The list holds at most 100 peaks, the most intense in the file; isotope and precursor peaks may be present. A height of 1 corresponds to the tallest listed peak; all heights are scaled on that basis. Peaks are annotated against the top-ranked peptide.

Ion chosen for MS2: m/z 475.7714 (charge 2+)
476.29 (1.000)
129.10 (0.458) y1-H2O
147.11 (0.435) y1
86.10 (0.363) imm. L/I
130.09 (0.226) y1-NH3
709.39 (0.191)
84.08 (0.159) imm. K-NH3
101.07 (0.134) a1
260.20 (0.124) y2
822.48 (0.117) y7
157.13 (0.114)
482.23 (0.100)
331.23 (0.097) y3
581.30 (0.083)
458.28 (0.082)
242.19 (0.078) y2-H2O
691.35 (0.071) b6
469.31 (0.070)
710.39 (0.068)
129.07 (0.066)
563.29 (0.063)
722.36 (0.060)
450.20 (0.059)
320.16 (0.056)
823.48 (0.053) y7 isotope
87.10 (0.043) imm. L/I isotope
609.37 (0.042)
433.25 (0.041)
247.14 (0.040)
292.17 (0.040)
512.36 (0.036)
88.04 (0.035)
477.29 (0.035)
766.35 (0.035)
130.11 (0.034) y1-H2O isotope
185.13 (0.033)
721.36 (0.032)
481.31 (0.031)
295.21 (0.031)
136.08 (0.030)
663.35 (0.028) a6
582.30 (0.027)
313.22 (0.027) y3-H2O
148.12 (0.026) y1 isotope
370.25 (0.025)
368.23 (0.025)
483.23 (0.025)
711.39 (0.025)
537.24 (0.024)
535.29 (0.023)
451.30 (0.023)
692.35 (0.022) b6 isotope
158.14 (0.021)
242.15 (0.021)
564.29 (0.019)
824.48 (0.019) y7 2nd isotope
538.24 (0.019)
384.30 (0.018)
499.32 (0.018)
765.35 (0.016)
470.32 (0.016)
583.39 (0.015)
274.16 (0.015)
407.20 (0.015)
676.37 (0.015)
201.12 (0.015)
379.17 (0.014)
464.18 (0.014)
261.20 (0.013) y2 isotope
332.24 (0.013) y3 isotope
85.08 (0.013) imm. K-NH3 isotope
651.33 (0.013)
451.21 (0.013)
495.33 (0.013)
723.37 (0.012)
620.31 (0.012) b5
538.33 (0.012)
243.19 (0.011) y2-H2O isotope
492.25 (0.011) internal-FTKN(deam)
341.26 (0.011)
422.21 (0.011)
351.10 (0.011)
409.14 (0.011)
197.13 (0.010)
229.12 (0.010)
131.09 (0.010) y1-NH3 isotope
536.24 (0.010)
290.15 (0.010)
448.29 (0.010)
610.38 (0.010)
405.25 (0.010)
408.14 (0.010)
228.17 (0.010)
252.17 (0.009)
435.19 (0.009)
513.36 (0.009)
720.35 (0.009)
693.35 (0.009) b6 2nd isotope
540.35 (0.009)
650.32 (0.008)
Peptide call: QFTKN(deam)ALK
ID confidence: 0.98
Not ruled out: nothing close
Formula: C43H71N11O13
Precursor error: +5.2 ppm
Cleavages seen: 4 of 7
Observed mass: 949.528 Da
Residues whose order the peaks leave open: F2-N5

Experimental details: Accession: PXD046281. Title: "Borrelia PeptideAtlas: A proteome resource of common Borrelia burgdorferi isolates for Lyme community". Species of origin: Borreliella burgdorferi. Conditions of this sample: run type: fraction series; strain: B31-5A4; extract: total proteome, high pH reversed-phase fractionation; fraction: fraction 6.